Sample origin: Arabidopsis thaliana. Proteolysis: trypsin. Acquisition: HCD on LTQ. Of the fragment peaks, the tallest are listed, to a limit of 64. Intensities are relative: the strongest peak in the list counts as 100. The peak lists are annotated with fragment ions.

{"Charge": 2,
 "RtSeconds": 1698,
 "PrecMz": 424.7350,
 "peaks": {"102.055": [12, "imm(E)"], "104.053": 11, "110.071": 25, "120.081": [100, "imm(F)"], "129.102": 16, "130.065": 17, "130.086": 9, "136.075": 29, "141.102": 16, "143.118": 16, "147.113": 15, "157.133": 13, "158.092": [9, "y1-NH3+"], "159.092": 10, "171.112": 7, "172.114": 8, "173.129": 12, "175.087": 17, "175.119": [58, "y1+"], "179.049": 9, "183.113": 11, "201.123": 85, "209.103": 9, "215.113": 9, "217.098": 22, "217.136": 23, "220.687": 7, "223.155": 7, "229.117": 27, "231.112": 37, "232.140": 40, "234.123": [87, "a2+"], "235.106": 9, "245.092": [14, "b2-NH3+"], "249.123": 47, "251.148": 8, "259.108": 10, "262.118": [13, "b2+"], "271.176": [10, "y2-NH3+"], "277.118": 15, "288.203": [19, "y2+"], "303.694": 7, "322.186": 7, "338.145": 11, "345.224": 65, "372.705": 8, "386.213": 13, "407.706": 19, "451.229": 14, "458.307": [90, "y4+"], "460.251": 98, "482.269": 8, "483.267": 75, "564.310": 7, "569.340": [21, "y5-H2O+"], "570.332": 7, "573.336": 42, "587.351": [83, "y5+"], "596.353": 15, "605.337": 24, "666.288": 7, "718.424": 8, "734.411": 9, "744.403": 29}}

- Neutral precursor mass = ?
  The expression (m/z − 1.00728) × 2 evaluates to 847.455 Da.

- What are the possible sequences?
  NFEGILR [firm, 99%]

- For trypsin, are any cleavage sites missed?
  Zero missed sites.

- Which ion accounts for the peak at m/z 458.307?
  m/z 458.307 corresponds to y4+, i.e. the last 4 residues (GILR), charge 1+.

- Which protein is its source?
  Eukaryotic translation initiation factor 2 subunit beta (EIF2B, Q41969), residues 207 to 213 (not unique: other genes encoding it, 1).